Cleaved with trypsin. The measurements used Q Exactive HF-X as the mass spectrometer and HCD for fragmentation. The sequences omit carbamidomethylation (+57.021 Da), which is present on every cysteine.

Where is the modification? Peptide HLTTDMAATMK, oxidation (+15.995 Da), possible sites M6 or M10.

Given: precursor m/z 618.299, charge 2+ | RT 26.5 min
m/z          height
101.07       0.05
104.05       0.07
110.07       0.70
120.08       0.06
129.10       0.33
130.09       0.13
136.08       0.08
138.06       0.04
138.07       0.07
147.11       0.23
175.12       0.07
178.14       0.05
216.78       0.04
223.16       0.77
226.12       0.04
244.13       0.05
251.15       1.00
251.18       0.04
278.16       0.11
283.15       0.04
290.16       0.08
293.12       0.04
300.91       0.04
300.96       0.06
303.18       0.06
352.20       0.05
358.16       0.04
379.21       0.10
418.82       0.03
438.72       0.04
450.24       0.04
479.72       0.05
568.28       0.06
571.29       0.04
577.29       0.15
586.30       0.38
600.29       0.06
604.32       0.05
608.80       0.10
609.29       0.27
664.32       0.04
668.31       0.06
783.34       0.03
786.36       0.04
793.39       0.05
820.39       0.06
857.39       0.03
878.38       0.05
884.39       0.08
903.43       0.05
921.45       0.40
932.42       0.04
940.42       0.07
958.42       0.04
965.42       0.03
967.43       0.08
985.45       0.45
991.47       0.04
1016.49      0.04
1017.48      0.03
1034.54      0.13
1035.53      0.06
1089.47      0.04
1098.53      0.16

The signal assigned to y2 at 278.16, y3 at 379.21 and b9++ at 479.72 is compatible with M6 and not with M10. Answer: M6 (HLTTDM[Oxidation]AATMK).

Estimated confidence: 0.99
Annotated peaks: b2 = 251.15, a2 = 223.16, imm. H = 110.07, y9 = 985.45, y9-CH4SO = 921.45, p-CH4SO++ = 586.30, y1-H2O = 129.10, p-H2O++ = 609.29, y1 = 147.11, y10 = 1098.53, y1-NH3 = 130.09, y2 = 278.16, y3 = 379.21, y9-H2O = 967.43, y8 = 884.39, imm. M = 104.05, b9-H2O = 940.42, b5 = 568.28, y8-CH4SO = 820.39, y6 = 668.31, int. AAT = 244.13, b9++ = 479.72, y6-CH4SO = 604.32, b3 = 352.20, b7 = 786.36, int. AAT-H2O = 226.12, y4 = 450.24, b6++ = 358.16, b10 = 1089.47, y7 = 783.34, b8 = 857.39